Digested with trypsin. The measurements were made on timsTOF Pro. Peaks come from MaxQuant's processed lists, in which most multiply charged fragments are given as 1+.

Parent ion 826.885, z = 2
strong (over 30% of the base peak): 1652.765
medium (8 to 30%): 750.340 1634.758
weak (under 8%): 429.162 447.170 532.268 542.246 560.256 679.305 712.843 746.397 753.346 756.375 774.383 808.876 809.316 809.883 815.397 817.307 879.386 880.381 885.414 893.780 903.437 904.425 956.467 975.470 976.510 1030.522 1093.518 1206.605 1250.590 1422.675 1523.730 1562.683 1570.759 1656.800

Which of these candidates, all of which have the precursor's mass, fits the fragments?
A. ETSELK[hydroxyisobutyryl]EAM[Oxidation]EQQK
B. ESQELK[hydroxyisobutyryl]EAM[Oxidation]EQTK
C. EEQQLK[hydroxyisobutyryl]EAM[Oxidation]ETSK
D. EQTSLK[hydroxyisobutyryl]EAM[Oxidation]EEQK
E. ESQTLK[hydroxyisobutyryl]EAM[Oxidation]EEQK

The peptide is ETSELK[hydroxyisobutyryl]EAM[Oxidation]EQQK (A).

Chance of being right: 0.90
Peak labels: 532.27 y4, 679.31 y5, 750.34 y6, 879.39 y7, 1093.52 y8, 1206.61 y9, 1422.68 y11, 1523.73 y12, 447.17 b4, 560.26 b5, 774.38 b6, 903.44 b7, 429.16 b4-H2O, 542.25 b5-H2O, 756.38 b6-H2O, 885.41 b7-H2O, 956.47 b8-H2O, 746.40 a6, 1652.77 precursor